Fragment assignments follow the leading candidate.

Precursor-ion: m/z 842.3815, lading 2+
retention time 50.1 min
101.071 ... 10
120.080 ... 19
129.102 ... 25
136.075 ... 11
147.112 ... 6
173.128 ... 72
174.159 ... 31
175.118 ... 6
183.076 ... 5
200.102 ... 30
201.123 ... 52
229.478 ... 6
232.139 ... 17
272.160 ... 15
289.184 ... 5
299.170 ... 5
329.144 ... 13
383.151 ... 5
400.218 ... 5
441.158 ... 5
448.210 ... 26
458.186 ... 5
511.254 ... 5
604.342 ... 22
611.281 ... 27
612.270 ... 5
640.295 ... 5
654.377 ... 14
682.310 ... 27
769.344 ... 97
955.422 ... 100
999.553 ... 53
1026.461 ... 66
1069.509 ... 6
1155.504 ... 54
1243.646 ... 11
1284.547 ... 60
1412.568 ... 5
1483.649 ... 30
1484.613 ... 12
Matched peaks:
175.118	y1 +R
232.139	y2 +G
448.210	y4 +SE
611.281	y5 +Y
682.310	y6 +A
769.344	y7 +S
955.422	y8 +W
1026.461	y9 +A
1155.504	y10 +E
1284.547	y11 +E
1483.649	y13 +AQ
201.123	b2 +TV
272.160	b3 +A
400.218	b4 +Q
511.254	b5-H2O
640.295	b6-H2O
173.128	a2
200.102	int. AQ
299.170	int. VAQ
329.144	int. AQE
458.186	int. AQEE
101.071	immonium Q
136.075	immonium Y
Hits: {"TVAQEEAWSAYSEGR": "99%"}
Modifications: none
Calculated monoisotopic mass: 1682.7536 Da
Precursor error: -3.1 ppm
Matched intensity: 76%
Bond coverage: 12 of 14
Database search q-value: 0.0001
Source protein: DNA mismatch repair protein MutL (mutL, Q9KV13)
Species: Vibrio cholerae
Order not fixed by the main ion series: T1-V2, S12-E13

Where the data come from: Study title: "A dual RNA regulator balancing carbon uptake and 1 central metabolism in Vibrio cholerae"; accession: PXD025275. This one is from Vibrio cholerae O1 biovar El Tor str. N16961. Anti-FLAG co-immunoprecipitation from mid-log LB cultures; SP3 cleanup, reduction, alkylation, trypsin digestion; nanoLC on Acclaim PepMap C18 (50 cm) coupled to Q Exactive Plus; Proteome Discoverer SequestHT search. Digestion was done with trypsin. MS/MS on Q Exactive Plus, fragmentation by HCD.